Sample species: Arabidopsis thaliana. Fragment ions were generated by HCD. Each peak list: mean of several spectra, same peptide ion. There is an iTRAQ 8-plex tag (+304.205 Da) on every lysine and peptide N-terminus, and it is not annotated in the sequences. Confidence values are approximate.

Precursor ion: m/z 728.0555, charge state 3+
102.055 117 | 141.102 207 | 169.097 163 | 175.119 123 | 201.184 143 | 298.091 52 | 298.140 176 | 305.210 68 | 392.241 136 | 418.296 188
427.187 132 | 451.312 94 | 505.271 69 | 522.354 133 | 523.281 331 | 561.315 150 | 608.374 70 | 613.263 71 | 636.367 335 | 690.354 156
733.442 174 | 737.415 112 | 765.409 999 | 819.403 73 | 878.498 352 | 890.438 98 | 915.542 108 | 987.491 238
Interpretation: SMLELVFAPAEEWISR, 0.99
Modified residues: only the fixed ones
Matched intensity: 82%
Cleavages seen: 11 of 15
From protein: 15-cis-phytoene desaturase, chloroplastic/chromoplastic (PDS, Q07356)
Location: 436-451
Order not shown by the fragments: V6-A8, W13-S15
Labelled peaks:
y1	175.119
y4	561.315
y5	690.354
y6	819.403
y7	890.438
y8	987.491
b1	392.241
b2	523.281
b3	636.367
b4	765.409
b5	878.498
b2-H2O	505.271
a3	608.374
a4	737.415
internal AP-CO	141.102
internal AP	169.097
internal PAE	298.140
internal PAEE	427.187
internal PAEEW	613.263
E immonium	102.055
tag ion	305.210